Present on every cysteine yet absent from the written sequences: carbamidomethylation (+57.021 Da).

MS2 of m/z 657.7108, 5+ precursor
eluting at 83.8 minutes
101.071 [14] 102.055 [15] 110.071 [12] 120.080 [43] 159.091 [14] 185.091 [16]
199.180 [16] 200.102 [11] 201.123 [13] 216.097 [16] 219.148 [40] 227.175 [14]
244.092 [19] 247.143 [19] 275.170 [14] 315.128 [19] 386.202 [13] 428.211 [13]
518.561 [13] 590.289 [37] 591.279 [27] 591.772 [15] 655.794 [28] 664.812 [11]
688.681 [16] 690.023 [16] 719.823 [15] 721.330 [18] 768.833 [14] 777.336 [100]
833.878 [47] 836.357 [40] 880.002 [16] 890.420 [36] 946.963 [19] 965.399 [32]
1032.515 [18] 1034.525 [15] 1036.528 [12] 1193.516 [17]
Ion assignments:
immonium Q	101.071
immonium E	102.055
immonium H	110.071
immonium W	159.091
internal IL-CO	199.180
internal AQ	200.102
internal QD-CO	216.097
internal IL	227.175
internal QD	244.092
y2+	275.170
internal AQD	315.128
y3-H2O+	386.202
internal LAQD	428.211
b13+++	518.561
y4+	590.289
b10++	591.279
b11++	655.794
b12++	719.823
y5+	721.330
b13++	777.336
b14++	833.878
y6+	836.357
b15++	890.420
b16++	946.963
y7+	965.399
y9+	1193.516
Peptide: KKADLHDEEDEQDILLAQDLEDMWEQK (prob. 99%)
Mods: none
Formula: C140H218N36O53S
Bonds covered: 13 of 26
Precursor neutral mass: 3283.518 Da

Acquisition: The sample was taken from Homo sapiens. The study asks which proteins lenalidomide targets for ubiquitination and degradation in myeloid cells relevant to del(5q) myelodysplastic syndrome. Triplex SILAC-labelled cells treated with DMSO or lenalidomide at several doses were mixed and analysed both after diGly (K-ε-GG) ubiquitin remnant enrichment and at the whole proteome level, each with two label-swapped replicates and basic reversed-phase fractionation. Recorded for this sample: extract: whole proteome; method: triplex SILAC (light/medium/heavy), basic reversed-phase fractionation, Q Exactive; silac mix: light lenalidomide 1 uM, medium lenalidomide 10 uM, heavy DMSO; fraction: 15. For digestion, trypsin was used. Fragmented using HCD.